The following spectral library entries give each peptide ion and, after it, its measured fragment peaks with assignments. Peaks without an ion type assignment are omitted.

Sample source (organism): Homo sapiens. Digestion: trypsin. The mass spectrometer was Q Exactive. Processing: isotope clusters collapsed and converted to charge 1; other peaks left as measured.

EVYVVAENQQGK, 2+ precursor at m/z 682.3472
1. 102.06/115 [a1]
2. 129.10/359 [y1-18]
3. 136.08/1000 [imm Y]
4. 201.12/678 [a2]
5. 204.13/99 [y2]
6. 229.12/807 [b2]
7. 235.14/235 [int(VY-28)]
8. 263.14/214 [int(VY)]
9. 332.19/77 [y3]
10. 374.17/233 [b3-18]
11. 392.18/345 [b3]
12. 491.25/83 [b4]
13. 574.29/91 [y5]
14. 703.33/68 [y6]
15. 774.37/398 [y7]
16. 873.44/271 [y8]
Match confidence: 99%